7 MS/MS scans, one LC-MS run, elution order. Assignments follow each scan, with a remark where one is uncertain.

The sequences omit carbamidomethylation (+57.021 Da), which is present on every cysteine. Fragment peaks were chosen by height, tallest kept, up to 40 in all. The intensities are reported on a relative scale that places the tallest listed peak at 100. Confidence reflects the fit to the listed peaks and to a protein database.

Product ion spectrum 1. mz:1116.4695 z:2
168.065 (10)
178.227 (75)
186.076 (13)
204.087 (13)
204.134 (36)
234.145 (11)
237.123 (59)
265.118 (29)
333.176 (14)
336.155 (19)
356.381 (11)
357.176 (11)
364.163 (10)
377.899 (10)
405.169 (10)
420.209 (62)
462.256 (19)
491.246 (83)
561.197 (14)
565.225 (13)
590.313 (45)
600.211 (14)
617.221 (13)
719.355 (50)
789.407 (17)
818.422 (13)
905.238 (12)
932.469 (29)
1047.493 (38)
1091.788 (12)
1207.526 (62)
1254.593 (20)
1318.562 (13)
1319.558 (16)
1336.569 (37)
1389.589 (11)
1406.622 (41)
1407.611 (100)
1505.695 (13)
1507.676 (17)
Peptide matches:
#1 TYAN[Deamidated]DCVAKCDNVEVASEGK at M+1: fairly confident
Peak assignments:
204.134  y2
333.176  y3
420.209  y4
491.246  y5
590.313  y6
719.355  y7
818.422  y8
932.469  y9
1047.493  y10
1207.526  y11
265.118  b2
336.155  b3
237.123  a2

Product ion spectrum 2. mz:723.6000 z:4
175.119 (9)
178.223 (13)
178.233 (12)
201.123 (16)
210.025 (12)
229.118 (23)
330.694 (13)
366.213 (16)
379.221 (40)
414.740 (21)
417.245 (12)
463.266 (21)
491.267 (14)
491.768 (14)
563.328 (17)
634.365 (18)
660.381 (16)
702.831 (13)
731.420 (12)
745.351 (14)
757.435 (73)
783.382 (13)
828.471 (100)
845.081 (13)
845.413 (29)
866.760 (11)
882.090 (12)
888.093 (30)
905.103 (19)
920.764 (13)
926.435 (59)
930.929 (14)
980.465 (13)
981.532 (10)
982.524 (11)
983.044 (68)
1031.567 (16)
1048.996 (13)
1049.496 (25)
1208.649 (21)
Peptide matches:
#1 IDESVLHHVDVQNPHSFEM[Oxidation]KDLER at M+1: fairly confident
Peak assignments:
175.119  y1
417.245  y3
702.831  y11^2
930.929  y15^2
980.465  y16^2
1048.996  y17^2
745.351  y18^3
845.081  y21^3
888.093  y22^3
926.435  y23^3
229.118  b2
783.382  b14-H2O^2
201.123  a2
845.413  y21^3 isotope
1049.496  y17^2 isotope

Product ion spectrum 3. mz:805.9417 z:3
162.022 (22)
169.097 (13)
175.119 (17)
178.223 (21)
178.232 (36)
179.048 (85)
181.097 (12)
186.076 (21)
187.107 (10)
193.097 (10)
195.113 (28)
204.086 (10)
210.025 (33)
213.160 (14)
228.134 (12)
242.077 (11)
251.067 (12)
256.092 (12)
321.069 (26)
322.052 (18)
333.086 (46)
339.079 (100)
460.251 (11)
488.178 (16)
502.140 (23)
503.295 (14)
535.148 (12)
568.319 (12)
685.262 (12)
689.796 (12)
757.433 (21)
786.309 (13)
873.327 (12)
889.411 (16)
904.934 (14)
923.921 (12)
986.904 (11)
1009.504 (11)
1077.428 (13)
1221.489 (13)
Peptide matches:
#1 GDCPPGTTYQGSCGDDMNYCC at M+1: fairly confident
Peak assignments:
179.048  y1
339.079  y2
502.140  y3
333.086  b3
685.262  b7
786.309  b8
1077.428  b10
1221.489  b12
321.069  y2-H2O

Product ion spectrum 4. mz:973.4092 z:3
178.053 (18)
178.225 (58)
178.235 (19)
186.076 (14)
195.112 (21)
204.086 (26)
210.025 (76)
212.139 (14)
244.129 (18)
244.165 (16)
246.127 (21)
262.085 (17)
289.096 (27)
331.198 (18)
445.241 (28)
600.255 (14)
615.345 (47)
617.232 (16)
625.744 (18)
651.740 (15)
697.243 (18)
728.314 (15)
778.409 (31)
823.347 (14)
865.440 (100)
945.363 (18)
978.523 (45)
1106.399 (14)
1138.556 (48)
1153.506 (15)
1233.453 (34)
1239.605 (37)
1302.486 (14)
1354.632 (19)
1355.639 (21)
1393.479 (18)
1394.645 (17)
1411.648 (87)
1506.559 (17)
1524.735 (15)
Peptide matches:
#1 WFHEQGCCQCIGDTCISYGLNSPK at M+1: confident
Peak assignments:
244.165  y2
331.198  y3
445.241  y4
615.345  y6
778.409  y7
865.440  y8
978.523  y9
1138.556  y10
1239.605  y11
1354.632  y12
1411.648  y13
1524.735  y14
600.255  b4
728.314  b5
945.363  b7
1233.453  b9
617.232  b9^2
1393.479  b10
697.243  b10^2
1506.559  b11
262.085  TC internal
289.096  CQ internal
1355.639  y12 isotope

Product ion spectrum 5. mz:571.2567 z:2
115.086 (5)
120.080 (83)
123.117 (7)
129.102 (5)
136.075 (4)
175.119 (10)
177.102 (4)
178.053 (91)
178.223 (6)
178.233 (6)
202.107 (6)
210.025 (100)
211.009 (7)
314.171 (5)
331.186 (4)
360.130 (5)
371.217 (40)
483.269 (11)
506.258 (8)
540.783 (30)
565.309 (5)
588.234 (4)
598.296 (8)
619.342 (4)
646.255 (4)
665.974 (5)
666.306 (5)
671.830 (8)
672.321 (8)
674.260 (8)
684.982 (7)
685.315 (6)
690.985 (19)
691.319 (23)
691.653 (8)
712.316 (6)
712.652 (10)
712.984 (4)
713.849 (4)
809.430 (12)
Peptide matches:
#1 YDDELGHHR: tentative
Peak assignments:
175.119  y1
506.258  y4
619.342  y5
136.075  imm. Y

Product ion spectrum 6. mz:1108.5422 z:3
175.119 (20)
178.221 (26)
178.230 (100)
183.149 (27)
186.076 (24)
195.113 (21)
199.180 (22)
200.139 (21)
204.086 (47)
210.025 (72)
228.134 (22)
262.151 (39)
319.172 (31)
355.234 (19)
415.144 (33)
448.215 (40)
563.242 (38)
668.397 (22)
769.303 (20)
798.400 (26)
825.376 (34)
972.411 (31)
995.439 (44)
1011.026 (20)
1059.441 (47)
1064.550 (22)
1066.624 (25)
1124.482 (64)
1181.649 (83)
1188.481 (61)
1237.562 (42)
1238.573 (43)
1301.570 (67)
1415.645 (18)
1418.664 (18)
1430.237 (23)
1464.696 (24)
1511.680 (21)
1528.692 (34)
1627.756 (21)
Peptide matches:
#1 LIQQ[Deamidated]ALKGNVDPDSDVVNLLESM[Oxidation]YVDEGSR at M+2: leaning
#2 LIQQALKGN[Deamidated]VDPDSDVVNLLESM[Oxidation]YVDEGSR at M+2: doubtful
Peak assignments for the leading candidate:
175.119  y1
262.151  y2
319.172  y3
448.215  y4
563.242  y5
825.376  y7
972.411  y8
1059.441  y9
1188.481  y10
1301.570  y11
1528.692  y13
1627.756  y14
355.234  b3
668.397  b6
1066.624  b10
1181.649  b11
798.400  b15^2
1011.026  b19^2
995.439  y9-CH4SO
1124.482  y10-CH4SO
1237.562  y11-CH4SO
1464.696  y13-CH4SO
1511.680  y13-NH3
199.180  a2
200.139  NL-CO internal
228.134  NL internal
415.144  DPDS internal
1238.573  y11-CH4SO isotope

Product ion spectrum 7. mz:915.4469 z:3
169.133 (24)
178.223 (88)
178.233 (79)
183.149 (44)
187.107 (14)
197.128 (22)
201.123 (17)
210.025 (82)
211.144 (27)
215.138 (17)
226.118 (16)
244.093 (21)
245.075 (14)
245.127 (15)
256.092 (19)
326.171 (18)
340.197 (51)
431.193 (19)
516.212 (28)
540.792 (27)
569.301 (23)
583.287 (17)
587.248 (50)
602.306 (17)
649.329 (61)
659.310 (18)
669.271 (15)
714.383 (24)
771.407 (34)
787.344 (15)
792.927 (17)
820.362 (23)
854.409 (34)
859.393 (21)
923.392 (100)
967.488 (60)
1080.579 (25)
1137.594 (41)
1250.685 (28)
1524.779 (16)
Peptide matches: unidentified

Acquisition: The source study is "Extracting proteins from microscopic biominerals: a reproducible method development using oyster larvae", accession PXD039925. Sample species: Magallana hongkongensis. The sample: material: larval shell; time: larva. Proteins were subjected to digestion with trypsin. Run on Orbitrap Fusion Lumos, fragmented with HCD.